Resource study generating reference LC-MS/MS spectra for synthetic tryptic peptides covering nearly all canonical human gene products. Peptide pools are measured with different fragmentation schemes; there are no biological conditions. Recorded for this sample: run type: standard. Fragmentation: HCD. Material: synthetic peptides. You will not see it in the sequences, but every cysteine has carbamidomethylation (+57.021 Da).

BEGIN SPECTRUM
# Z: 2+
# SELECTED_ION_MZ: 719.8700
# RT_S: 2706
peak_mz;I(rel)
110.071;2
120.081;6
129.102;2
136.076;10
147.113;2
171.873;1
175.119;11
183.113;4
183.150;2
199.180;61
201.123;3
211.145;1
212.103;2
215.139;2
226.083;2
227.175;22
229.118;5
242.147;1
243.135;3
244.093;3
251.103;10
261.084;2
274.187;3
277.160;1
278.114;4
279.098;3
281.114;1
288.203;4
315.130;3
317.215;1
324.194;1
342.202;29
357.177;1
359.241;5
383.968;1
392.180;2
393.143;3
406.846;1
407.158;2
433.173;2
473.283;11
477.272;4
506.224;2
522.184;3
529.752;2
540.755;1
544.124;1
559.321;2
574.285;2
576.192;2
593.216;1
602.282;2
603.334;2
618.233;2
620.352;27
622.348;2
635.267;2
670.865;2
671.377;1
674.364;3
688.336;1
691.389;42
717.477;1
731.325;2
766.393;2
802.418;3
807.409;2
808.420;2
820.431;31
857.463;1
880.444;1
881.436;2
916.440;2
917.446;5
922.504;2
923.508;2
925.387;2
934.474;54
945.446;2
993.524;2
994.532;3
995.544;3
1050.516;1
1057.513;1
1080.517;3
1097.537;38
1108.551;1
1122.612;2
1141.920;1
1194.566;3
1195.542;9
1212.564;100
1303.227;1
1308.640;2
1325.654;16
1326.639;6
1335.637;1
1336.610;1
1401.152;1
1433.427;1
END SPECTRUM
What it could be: {"ILDYNEAFNALR": "secure, 99%"}
Mods: none
Elemental formula: C65H99N17O20
Precursor error: +0.2 ppm
Matched intensity: 81%
Residues whose order the peaks leave open: none
Peak labels:
120.081	F immonium
136.076	Y immonium
175.119	y1
199.180	a2
201.123	int. LD-CO
226.083	int. NE-H2O
227.175	b2
229.118	int. LD
244.093	int. NE
251.103	int. DY-CO
278.114	int. YN
279.098	int. DY
288.203	y2
315.130	int. NEA
324.194	b3-H2O
342.202	b3
359.241	y3
392.180	int. LDY
393.143	int. DYN
407.158	int. YNE
473.283	y4
506.224	int. LDYN
522.184	int. DYNE
540.755	y9-NH3 2+
602.282	b5-NH3
620.352	y5
674.364	y6-NH3
691.389	y6
731.325	b6-NH3
802.418	y7-H2O
820.431	y7
917.446	y8-NH3
934.474	y8
1097.537	y9
1195.542	y10-NH3
1212.564	y10
1325.654	y11